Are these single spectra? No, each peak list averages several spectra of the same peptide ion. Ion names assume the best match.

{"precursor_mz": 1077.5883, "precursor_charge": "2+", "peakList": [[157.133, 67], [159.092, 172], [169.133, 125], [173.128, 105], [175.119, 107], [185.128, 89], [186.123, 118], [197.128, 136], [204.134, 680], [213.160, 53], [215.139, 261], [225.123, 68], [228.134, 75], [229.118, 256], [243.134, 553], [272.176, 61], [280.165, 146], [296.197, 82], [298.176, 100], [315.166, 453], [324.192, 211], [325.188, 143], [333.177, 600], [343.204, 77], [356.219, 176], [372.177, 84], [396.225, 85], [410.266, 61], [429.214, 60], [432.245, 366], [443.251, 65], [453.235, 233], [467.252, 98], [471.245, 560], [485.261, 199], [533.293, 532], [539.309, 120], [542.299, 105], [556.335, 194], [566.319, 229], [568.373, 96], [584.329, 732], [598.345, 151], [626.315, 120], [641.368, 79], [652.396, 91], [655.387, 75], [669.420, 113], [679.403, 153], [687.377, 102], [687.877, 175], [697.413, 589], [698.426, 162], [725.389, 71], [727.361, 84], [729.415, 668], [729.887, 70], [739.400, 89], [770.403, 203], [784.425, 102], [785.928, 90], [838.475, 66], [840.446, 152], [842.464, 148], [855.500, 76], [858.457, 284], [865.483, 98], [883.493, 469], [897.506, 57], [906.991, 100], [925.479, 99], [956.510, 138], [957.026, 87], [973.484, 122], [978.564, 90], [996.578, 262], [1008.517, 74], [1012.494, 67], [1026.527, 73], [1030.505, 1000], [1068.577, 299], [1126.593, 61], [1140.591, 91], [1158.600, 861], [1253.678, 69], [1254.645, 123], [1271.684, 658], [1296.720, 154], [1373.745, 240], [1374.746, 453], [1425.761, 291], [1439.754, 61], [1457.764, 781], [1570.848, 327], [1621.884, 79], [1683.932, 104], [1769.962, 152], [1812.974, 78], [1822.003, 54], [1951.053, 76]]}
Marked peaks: 204.13 -> y2 +GK, 333.18 -> y3 +E, 432.25 -> y4 +V, 533.29 -> y5 +T, 729.42 -> y7 +PV, 858.46 -> y8 +E, 973.48 -> y9 +D, 1030.51 -> y10 +G, 1158.60 -> y11 +K, 1271.68 -> y12 +L, 1457.76 -> y13 +W, 1570.85 -> y14 +L, 785.93 -> y14²⁺, 1683.93 -> y15 +L, 842.46 -> y15²⁺, 1812.97 -> y16 +E, 906.99 -> y16²⁺, 243.13 -> b2 +EL, 471.25 -> b4 +VE, 584.33 -> b5 +L, 697.41 -> b6 +L, 883.49 -> b7 +W, 996.58 -> b8 +L, 1296.72 -> b11 +KGD, 1425.76 -> b12 +E, 1621.88 -> b14 +PV, 1822.00 -> b16 +TV, 1951.05 -> b17 +E, 186.12 -> y2-H2O, 315.17 -> y3-H2O, 840.45 -> y8-H2O, 1012.49 -> y10-H2O, 1140.59 -> y11-H2O, 1253.68 -> y12-H2O, 1439.75 -> y13-H2O, 225.12 -> b2-H2O, 324.19 -> b3-H2O, 453.24 -> b4-H2O, 566.32 -> b5-H2O, 679.40 -> b6-H2O, 865.48 -> b7-H2O, 978.56 -> b8-H2O, 215.14 -> a2, 443.25 -> a4, 556.34 -> a5, 669.42 -> a6, 855.50 -> a7, 1068.58 -> parent-H2O²⁺, 169.13 -> internal-PV-CO, 197.13 -> internal-PV, 213.16 -> internal-LV, 229.12 -> internal-VE, 280.17 -> internal-PVT-H2O, 298.18 -> internal-PVT, 356.22 -> internal-ELL, 542.30 -> internal-ELLW, 159.09 -> imm. W, 698.43 -> b6 isotope
Top candidate: ELVELLWLKGDEPVTVEGK
Confidence: 0.99
PTMs: none
Molecular formula: C99H160N22O31
Calculated monoisotopic mass: 2153.1620 Da
Explained intensity: 77%
Protein's organism: Escherichia coli
Residues the ladder does not order: E1-L2, P13-V14, G18-K19

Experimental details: The specimen is from Escherichia coli. The spectra were recorded with HCD fragmentation.